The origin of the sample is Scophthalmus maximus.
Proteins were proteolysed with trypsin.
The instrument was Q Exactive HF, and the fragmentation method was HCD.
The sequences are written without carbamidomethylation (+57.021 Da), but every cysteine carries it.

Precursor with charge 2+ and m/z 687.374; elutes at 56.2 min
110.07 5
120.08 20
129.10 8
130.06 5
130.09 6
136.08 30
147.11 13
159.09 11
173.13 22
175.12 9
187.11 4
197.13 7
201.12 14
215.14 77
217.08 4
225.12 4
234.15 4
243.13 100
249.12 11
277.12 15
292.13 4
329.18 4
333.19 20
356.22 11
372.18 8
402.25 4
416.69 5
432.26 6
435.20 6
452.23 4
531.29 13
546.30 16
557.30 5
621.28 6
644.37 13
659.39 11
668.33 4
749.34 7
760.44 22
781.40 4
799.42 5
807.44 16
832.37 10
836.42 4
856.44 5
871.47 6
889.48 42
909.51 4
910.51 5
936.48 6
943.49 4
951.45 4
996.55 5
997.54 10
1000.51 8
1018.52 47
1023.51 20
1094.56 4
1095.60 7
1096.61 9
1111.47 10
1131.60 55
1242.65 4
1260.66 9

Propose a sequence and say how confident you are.
LELEETINVWK
Conf.: 0.90

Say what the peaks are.
y1 at 147.11 | y2 at 333.19 | y3 at 432.26 | y4 at 546.30 | y5 at 659.39 | y6 at 760.44 | y7 at 889.48 | y8 at 1018.52 | y9 at 1131.60 | b2 at 243.13 | b3 at 356.22 | y1-H2O at 129.10 | y1-NH3 at 130.09 | y7-H2O at 871.47 | y8-H2O at 1000.51 | y9-H2O++ at 557.30 | b2-H2O at 225.12 | a2 at 215.14 | internal TIN at 329.18 | internal ELE at 372.18 | immonium W at 159.09
Likely interfering peptide: SIYQGTVNTASEYLENIR (3+), giving y1 at 175.12 | b2 at 201.12 | y3 at 402.25 | y4 at 531.29 | y5 at 644.37 | y6 at 807.44 | y7 at 936.48 | y8 at 1023.51